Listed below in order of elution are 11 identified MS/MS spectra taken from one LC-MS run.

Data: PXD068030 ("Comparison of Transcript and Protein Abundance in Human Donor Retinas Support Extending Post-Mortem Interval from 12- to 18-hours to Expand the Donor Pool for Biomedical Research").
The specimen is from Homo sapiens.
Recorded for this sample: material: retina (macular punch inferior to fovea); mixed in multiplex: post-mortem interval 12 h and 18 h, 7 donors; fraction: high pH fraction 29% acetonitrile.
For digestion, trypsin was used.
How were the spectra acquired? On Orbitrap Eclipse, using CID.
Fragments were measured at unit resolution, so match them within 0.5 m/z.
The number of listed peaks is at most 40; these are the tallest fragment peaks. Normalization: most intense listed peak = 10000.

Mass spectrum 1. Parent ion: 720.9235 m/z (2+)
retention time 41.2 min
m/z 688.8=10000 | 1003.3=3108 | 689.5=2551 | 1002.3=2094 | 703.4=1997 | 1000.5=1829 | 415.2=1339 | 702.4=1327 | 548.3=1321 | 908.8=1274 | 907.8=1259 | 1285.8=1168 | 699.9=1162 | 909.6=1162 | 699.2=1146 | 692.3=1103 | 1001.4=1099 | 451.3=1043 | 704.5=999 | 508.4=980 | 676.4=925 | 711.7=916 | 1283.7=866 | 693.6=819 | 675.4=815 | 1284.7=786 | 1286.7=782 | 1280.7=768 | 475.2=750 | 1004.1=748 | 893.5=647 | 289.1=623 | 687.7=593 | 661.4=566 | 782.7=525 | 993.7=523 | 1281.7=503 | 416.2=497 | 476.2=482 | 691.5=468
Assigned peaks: 451.3 [y1 +K[TMTpro]] | 548.3 [y2 +P] | 676.4 [y4 +GA] | 893.5 [b6] | 711.7 [precursor-H2O++]
Top candidate: [TMTpro]-LM[Oxidation]AEGAPK[TMTpro]
Probability correct: 0.90

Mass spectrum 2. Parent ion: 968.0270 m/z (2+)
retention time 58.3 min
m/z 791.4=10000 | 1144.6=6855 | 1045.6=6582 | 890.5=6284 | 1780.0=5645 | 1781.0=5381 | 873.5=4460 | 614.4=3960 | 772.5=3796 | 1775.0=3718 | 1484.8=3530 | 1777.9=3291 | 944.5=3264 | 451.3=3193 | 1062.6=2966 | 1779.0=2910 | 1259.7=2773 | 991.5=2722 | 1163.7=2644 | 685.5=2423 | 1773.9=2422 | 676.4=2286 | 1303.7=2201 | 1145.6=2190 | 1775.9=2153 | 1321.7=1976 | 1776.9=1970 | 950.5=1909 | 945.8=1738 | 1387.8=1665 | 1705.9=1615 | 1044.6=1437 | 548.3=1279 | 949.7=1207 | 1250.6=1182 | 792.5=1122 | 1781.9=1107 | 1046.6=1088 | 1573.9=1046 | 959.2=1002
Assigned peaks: 451.3 [y1 +K[TMTpro]] | 614.4 [y2 +Y] | 685.5 [y3 +A] | 772.5 [y4 +S] | 873.5 [y5 +T] | 944.5 [y6 +A] | 1045.6 [y7 +T] | 1144.6 [y8 +V] | 1259.7 [y9 +D] | 1387.8 [y10 +Q] | 1573.9 [y11 +W] | 548.3 [b2 +[TMTpro]-GW] | 676.4 [b3 +Q] | 791.4 [b4 +D] | 890.5 [b5 +V] | 991.5 [b6 +T] | 1062.6 [b7 +A] | 1163.7 [b8 +T] | 1250.6 [b9 +S] | 1321.7 [b10 +A] | 1484.8 [b11 +Y] | 1044.6 [b7-H2O] | 1303.7 [b10-H2O] | 959.2 [precursor-H2O++] | 792.5 [b4 isotope] | 1046.6 [y7 isotope]
Top candidate: [TMTpro]-GWQDVTATSAYK[TMTpro]
Probability correct: 0.99

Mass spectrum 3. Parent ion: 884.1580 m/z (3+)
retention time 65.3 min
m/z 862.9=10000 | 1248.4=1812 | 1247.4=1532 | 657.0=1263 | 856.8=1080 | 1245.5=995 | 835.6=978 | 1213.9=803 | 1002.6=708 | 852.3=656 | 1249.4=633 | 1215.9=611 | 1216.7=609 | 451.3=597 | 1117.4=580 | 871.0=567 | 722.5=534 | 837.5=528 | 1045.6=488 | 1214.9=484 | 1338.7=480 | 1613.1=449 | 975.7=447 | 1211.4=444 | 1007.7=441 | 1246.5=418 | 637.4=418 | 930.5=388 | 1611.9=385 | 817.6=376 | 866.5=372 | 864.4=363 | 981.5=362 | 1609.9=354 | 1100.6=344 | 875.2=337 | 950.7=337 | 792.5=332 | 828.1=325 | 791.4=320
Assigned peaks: 451.3 [y1 +K[TMTpro]] | 637.4 [y2 +W] | 657.0 [y5++ +K[TMTpro]NE] | 835.6 [y8++ +LED] | 1117.4 [y13++] | 866.5 [b5] | 981.5 [b6 +D] | 1338.7 [b9 +LED] | 1007.7 [b12++ +K[TMTpro]NE] | 1100.6 [b13++ +W]
Top candidate: [TMTpro]-LTVM[Oxidation]TDLEDK[TMTpro]NEWK[TMTpro]
Probability correct: 0.90

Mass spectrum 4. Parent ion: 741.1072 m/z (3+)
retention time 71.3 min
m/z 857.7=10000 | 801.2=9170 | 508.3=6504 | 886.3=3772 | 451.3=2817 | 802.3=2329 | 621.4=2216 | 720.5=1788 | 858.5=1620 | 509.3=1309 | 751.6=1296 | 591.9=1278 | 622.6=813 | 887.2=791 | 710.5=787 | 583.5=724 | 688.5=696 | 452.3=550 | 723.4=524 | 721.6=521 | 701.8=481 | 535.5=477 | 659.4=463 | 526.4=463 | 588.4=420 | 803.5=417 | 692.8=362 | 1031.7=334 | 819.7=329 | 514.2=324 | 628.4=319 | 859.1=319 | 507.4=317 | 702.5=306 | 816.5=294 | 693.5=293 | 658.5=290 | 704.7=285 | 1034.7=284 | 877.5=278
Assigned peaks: 451.3 [y1 +K[TMTpro]] | 508.3 [y2 +G] | 621.4 [y3 +I] | 720.5 [y4 +V] | 710.5 [y11++] | 688.5 [b4] | 658.5 [b10++] | 751.6 [b12++ +SV] | 801.2 [b13++ +V] | 857.7 [b14++ +I] | 886.3 [b15++ +G] | 591.9 [b9-H2O++] | 452.3 [y1 isotope] | 509.3 [y2 isotope] | 622.6 [y3 isotope] | 721.6 [y4 isotope]
Top candidate: [TMTpro]-QVGVNPTSIDSVVIGK[TMTpro]
Probability correct: 0.99

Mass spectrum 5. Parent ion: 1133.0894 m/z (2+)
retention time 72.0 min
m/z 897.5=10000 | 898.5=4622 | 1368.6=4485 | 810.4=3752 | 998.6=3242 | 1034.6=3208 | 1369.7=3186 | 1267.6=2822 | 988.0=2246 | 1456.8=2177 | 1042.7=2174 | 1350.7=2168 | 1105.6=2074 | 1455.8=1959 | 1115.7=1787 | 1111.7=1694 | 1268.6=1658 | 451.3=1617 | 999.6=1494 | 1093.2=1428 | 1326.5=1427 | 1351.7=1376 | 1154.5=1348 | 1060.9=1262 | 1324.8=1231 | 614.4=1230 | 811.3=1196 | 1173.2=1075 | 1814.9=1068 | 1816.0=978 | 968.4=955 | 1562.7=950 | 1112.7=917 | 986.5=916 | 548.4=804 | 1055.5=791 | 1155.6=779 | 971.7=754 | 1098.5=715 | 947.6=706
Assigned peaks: 451.3 [y1 +K[TMTpro]] | 614.4 [y2 +Y] | 897.5 [y4 +PW] | 998.6 [y5 +T] | 1111.7 [y6 +L] | 1455.8 [y10] | 810.4 [b4] | 968.4 [b6 +GT] | 1055.5 [b7 +S] | 1154.5 [b8 +V] | 1267.6 [b9 +L] | 1368.6 [b10 +T] | 1814.9 [b13 +PWY] | 1350.7 [b10-H2O] | 811.3 [b4 isotope] | 898.5 [y4 isotope] | 999.6 [y5 isotope] | 1112.7 [y6 isotope] | 1155.6 [b8 isotope] | 1268.6 [b9 isotope] | 1351.7 [b10-H2O isotope] | 1369.7 [b10 isotope] | 1456.8 [y10 isotope] | 1816.0 [b13 isotope]
Top candidate: [TMTpro]-C[Carbamidomethyl]ETDGTSVLTPWYK[TMTpro]
Probability correct: 0.99

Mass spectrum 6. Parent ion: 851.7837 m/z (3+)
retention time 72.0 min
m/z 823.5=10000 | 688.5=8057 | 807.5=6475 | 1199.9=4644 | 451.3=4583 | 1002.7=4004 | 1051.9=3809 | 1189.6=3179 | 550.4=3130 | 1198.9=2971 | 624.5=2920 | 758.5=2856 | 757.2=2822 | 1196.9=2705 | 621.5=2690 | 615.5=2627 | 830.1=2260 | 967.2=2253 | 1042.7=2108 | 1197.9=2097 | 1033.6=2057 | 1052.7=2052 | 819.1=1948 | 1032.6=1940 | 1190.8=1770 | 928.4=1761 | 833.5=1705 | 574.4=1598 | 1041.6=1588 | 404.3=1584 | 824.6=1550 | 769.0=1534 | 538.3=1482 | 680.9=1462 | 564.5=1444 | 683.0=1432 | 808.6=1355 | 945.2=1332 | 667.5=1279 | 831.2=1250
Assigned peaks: 451.3 [y1 +K[TMTpro]] | 550.4 [y2 +V] | 621.5 [y3 +A] | 758.5 [y4 +H] | 1033.6 [y6 +FQ] | 624.5 [b10++] | 967.2 [b16++] | 1002.7 [b17++ +A] | 1051.9 [b18++ +V] | 615.5 [b10-H2O++] | 680.9 [b11-H2O++] | 1032.6 [b8 or y16++]
Top candidate: [TMTpro]-GGAGENLENTMAAFQHAVK[TMTpro]
Probability correct: 0.90

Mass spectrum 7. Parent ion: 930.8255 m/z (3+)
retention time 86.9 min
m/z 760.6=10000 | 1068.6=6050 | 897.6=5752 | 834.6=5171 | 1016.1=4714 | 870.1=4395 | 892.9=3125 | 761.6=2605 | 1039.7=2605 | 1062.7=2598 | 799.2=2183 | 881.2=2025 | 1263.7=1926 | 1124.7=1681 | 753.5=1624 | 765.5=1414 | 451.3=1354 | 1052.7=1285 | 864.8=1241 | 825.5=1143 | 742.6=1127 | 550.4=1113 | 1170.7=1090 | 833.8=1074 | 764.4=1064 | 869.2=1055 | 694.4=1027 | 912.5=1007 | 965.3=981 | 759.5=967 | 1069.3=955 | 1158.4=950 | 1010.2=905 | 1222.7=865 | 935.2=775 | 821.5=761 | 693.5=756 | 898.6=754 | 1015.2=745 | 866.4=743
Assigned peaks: 451.3 [y1 +K[TMTpro]] | 550.4 [y2 +V] | 760.6 [y4 +PI] | 1052.7 [y6 +EY] | 821.5 [b5] | 1222.7 [b9] | 799.2 [b12++ +TC[Carbamidomethyl]L] | 834.6 [b13++ +A] | 870.1 [b14++ +A] | 1016.1 [b16++ +EY] | 1170.7 [b19++ +PIV] | 1068.6 [y17-H2O++] | 825.5 [b13-H2O++] | 742.6 [b11++ or y4-H2O] | 761.6 [y4 isotope]
Top candidate: [TMTpro]-GC[Carbamidomethyl]DALNSSLTC[Carbamidomethyl]LAAEYPIVK[TMTpro]
Probability correct: 0.90

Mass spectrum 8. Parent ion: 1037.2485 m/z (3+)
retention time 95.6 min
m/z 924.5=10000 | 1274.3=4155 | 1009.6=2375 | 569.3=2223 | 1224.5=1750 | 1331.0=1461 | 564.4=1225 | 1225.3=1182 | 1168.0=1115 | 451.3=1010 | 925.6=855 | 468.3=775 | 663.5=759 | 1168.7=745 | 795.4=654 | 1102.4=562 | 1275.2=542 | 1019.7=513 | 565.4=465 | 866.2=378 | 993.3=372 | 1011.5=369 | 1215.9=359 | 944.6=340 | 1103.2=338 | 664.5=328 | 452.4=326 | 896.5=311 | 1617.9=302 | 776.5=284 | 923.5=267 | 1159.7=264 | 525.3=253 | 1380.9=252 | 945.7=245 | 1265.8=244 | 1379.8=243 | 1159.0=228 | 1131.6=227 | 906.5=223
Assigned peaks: 451.3 [y1 +K[TMTpro]] | 564.4 [y2 +L] | 663.5 [y3 +V] | 776.5 [y4 +L] | 1379.8 [y9] | 944.6 [b6] | 866.2 [b13++] | 1168.0 [b18++] | 1224.5 [b19++ +L] | 1265.8 [y8-NH3] | 452.4 [y1 isotope] | 565.4 [y2 isotope] | 664.5 [y3 isotope] | 945.7 [b6 isotope] | 1380.9 [y9 isotope]
Top candidate: [TMTpro]-SPLQTIGEEQTQNPYTELLVLK[TMTpro]
Probability correct: 0.90

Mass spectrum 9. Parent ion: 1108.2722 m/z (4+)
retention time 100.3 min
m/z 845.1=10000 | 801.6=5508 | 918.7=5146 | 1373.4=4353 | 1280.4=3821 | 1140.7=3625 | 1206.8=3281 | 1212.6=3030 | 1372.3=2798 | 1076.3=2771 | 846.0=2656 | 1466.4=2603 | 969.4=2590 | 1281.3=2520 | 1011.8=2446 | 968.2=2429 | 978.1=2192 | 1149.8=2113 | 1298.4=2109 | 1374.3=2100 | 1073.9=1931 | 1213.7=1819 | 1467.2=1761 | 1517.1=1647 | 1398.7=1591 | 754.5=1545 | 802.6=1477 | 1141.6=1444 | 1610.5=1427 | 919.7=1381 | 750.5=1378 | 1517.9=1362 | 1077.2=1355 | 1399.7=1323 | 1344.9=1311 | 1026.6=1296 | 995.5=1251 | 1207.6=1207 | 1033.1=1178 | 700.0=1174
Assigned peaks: 801.6 [y12++] | 845.1 [y13++ +S] | 918.7 [y14++ +F] | 968.2 [y15++ +V] | 1076.3 [y17++ +SE] | 1149.8 [y18++ +F] | 1206.8 [y19++ +N] | 1280.4 [y20++ +F] | 1344.9 [y21++ +E] | 1373.4 [y22++ +G] | 1466.4 [y24++ +GE] | 978.1 [y24+++] | 1517.1 [y25++ +T] | 1011.8 [y25+++] | 754.5 [b4] | 969.4 [b6 +SQ] | 1026.6 [b7 +G] | 1212.6 [b8 +W] | 1398.7 [b9 +W] | 700.0 [b9++] | 750.5 [b10++ +T] | 1140.7 [b17++] | 1298.4 [b20++ +SEV] | 1213.7 [b8 isotope] | 1399.7 [b9 isotope]
Top candidate: [TMTpro]-SYAQSQGWWTGEGEFNFSEVFSPVEDHLDC[Carbamidomethyl]GAGK[TMTpro]
Probability correct: 0.90

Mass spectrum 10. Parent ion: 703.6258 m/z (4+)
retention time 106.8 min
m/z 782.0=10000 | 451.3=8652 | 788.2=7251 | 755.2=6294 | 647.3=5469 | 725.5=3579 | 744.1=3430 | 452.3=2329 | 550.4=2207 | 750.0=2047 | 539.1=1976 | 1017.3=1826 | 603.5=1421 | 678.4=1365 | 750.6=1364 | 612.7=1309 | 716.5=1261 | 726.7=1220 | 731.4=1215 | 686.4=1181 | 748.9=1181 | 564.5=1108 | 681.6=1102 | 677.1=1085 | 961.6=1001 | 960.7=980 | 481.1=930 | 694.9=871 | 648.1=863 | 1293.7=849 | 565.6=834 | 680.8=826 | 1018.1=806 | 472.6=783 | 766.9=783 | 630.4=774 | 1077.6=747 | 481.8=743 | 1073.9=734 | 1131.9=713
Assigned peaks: 451.3 [y1 +K[TMTpro]] | 550.4 [y2 +V] | 678.4 [y4 +GA] | 680.8 [y10++] | 961.6 [b6] | 1017.3 [b15++] | 1131.9 [b18++ +TGA] | 603.5 [y3-H2O or b8++] | 452.3 [y1 isotope]
Top candidate: [TMTpro]-SLPIVFDEFVDM[Oxidation]DFGTGAVK[TMTpro]
Probability correct: 0.90

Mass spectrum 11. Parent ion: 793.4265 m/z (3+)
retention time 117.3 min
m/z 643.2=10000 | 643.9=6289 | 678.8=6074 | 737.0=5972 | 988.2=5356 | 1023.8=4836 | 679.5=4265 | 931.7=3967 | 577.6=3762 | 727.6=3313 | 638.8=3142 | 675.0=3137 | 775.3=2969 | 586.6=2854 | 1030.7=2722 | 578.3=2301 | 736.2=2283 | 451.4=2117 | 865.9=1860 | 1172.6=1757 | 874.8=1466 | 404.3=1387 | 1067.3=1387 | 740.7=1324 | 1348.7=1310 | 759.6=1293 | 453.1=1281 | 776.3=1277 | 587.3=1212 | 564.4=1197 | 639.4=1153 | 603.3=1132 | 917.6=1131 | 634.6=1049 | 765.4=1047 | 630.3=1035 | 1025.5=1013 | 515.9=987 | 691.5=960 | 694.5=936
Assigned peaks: 404.3 [y4] | 630.3 [y6 +LL] | 759.6 [y7 +E] | 1348.7 [y12] | 675.0 [y12++] | 917.6 [b5] | 1030.7 [b6 +L] | 515.9 [b6++] | 564.4 [b7++ +P] | 694.5 [b9++ +EM] | 874.8 [b12++ +MTE] | 931.7 [b13++ +L] | 988.2 [b14++ +L] | 1023.8 [b15++ +A] | 1067.3 [b16++ +S]
Top candidate: [TMTpro]-LLEEQLPEMMTELLASAR
Probability correct: 0.90